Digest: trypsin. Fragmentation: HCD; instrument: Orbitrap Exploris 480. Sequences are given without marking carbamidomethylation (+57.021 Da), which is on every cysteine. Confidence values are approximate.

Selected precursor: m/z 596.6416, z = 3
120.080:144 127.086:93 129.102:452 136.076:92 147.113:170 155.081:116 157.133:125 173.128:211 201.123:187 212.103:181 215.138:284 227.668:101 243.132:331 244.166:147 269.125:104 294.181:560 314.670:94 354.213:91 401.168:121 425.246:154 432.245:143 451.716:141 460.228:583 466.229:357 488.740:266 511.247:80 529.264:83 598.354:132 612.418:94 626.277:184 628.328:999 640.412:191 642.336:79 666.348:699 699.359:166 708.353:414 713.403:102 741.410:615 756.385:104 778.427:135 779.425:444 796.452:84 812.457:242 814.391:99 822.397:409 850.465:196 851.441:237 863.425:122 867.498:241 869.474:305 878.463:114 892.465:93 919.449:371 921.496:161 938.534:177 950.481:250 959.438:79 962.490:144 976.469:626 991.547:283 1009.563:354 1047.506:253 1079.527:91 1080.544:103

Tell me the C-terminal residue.
Lysine, i.e. K.

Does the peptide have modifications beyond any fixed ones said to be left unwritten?
No, none to report.

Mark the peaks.
immonium F 120.080, int. GP-CO 127.086, y1-H2O 129.102, y1 147.113, int. GP 155.081, int. PN 212.103, int. LE-CO 215.138, int. LE 243.132, int. GPN 269.125, y2 294.181, b6++ 314.670, int. GDLD 401.168, y8-NH3++ 451.716, y8++ 460.228, y4 466.229, y9++ 488.740, int. PNLEG 511.247, int. PNLEGD 626.277, b6 628.328, y6 708.353, b7 741.410, b8 812.457, y7 822.397, b9 869.474, y8 919.449, y9-NH3 959.438, y9 976.469, y10 1047.506

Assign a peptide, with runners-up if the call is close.
VKGDLDIAGPNLEGDFK 99%